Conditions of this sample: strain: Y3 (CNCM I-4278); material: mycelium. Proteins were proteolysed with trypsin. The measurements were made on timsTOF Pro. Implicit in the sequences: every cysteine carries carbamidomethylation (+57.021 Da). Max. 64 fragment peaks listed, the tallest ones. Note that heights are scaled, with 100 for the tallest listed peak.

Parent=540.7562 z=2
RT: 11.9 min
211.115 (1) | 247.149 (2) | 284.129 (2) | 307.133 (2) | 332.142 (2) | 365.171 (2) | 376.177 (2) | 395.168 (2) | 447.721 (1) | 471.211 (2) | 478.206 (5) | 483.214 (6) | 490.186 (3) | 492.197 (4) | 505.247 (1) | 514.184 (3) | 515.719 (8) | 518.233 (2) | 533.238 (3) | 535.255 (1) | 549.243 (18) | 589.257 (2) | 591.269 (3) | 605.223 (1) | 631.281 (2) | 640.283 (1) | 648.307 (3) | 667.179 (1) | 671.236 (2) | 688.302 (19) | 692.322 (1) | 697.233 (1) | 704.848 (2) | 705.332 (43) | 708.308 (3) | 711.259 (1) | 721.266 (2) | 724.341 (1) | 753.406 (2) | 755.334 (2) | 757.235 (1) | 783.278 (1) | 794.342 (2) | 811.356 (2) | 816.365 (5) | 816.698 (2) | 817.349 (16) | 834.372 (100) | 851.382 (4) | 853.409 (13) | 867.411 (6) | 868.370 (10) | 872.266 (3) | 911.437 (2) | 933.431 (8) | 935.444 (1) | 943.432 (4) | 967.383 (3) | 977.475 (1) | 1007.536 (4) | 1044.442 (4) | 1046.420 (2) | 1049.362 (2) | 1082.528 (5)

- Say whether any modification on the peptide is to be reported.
  No, there is none to report.

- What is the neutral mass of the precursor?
  1079.498 Da, where the mass equals 2 times (m/z − 1.00728).

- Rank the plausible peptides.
  FVEGVANGCK
P(correct): 99%

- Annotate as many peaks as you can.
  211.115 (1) unknown | 247.149 (2) unknown | 284.129 (2) unknown | 307.133 (2) unknown | 332.142 (2) unknown | 365.171 (2) unknown | 376.177 (2) unknown | 395.168 (2) unknown | 447.721 (1) unknown | 471.211 (2) unknown | 478.206 (5) y4 | 483.214 (6) unknown | 490.186 (3) unknown | 492.197 (4) unknown | 505.247 (1) unknown | 514.184 (3) unknown | 515.719 (8) unknown | 518.233 (2) unknown | 533.238 (3) unknown | 535.255 (1) unknown | 549.243 (18) y5 | 589.257 (2) unknown | 591.269 (3) unknown | 605.223 (1) unknown | 631.281 (2) y6-NH3 | 640.283 (1) unknown | 648.307 (3) y6 | 667.179 (1) unknown | 671.236 (2) unknown | 688.302 (19) y7-NH3 | 692.322 (1) unknown | 697.233 (1) unknown | 704.848 (2) unknown | 705.332 (43) y7 | 708.308 (3) unknown | 711.259 (1) unknown | 721.266 (2) unknown | 724.341 (1) unknown | 753.406 (2) unknown | 755.334 (2) unknown | 757.235 (1) unknown | 783.278 (1) unknown | 794.342 (2) unknown | 811.356 (2) unknown | 816.365 (5) y8-H2O | 816.698 (2) unknown | 817.349 (16) y8-NH3 | 834.372 (100) y8 | 851.382 (4) unknown | 853.409 (13) unknown | 867.411 (6) unknown | 868.370 (10) unknown | 872.266 (3) unknown | 911.437 (2) unknown | 933.431 (8) y9 | 935.444 (1) unknown | 943.432 (4) unknown | 967.383 (3) unknown | 977.475 (1) unknown | 1007.536 (4) unknown | 1044.442 (4) unknown | 1046.420 (2) unknown | 1049.362 (2) unknown | 1082.528 (5) unknown

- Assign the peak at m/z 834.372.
  The peak at m/z 834.372 comes from y8, that is, the last 8 residues (EGVANGCK), charge 1+.

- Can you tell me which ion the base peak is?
  The annotation at m/z 834.372 is y8, which stands for the last 8 residues (EGVANGCK), charge 1+.

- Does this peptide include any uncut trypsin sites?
  Missed sites: 0.

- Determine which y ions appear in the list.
  y4, y5, y6, y7, y8 and y9.